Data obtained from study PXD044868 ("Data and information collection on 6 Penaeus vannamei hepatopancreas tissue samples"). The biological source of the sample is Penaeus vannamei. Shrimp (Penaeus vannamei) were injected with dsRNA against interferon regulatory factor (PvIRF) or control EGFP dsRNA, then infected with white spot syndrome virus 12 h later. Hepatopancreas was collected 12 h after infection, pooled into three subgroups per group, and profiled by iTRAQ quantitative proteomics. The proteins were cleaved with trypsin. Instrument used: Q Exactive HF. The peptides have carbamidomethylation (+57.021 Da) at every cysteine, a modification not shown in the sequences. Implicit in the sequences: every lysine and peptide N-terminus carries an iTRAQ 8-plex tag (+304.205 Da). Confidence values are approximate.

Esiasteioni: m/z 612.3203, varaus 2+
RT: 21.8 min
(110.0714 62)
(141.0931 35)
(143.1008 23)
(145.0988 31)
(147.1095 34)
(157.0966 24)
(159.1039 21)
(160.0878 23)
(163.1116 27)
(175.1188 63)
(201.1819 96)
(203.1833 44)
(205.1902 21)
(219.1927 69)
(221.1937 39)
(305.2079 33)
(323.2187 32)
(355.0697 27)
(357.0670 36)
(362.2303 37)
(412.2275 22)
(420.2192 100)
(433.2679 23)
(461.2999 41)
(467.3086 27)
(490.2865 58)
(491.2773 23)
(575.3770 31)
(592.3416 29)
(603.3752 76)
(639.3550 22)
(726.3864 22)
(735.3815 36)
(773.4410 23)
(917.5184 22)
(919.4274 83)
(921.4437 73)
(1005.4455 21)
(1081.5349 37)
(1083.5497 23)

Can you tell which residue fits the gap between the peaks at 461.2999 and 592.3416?
The separation is 131.0417, consistent with methionine (M) at residue mass 131.0405.

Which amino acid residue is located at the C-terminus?
R, that is, arginine.

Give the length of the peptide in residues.
9 residues.

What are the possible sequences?
GVMPDGTSR
Conf.: firm

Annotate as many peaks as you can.
175.12	y1
362.23	b1
420.22	y4
461.30	b2
592.34	b3